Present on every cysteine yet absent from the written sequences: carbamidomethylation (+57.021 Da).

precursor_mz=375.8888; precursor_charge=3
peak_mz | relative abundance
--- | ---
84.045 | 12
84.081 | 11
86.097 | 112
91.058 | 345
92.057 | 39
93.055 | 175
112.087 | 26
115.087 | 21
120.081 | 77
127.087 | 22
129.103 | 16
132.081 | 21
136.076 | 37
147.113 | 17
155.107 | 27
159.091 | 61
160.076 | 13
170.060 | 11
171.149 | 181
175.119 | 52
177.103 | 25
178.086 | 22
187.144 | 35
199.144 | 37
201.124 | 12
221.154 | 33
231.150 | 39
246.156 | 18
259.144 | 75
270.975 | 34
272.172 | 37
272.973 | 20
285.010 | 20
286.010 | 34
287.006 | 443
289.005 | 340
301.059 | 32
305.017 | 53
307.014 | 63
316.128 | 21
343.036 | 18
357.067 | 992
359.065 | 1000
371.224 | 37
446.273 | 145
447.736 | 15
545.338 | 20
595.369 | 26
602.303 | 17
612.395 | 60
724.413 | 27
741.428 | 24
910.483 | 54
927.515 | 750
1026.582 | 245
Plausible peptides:
- VVWEALRPR: 99%
Chemical formula: C52H84N16O12
Calculated monoisotopic mass: 1124.6455 Da
Precursor mass error: -0.8 ppm
Backbone bonds with an ion: 6 of 8
Stretches of unproven order: A5-R7
Annotation:
ion	m/z
imm E-H2O	84.045
imm L/I	86.097
imm R-NH3	112.087
imm W	159.091
a2	171.149
y1	175.119
b2	199.144
y2	272.172
y6^2	371.224
y5-NH3	595.369
y5	612.395
y6-NH3	724.413
y7-NH3	910.483
y7	927.515
y8	1026.582

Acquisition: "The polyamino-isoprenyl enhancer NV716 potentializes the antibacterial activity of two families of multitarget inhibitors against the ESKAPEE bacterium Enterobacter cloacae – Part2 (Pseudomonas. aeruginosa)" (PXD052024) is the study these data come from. Species: Pseudomonas aeruginosa BWHPSA046. The sample: strain: PAO1; material: total cell lysate; extract: streptavidin enrichment of desthiobiotin-clicked proteins. The protease here was trypsin. The data come from Q Exactive Plus. Processing: isotope clusters collapsed and converted to charge 1; other peaks left as measured.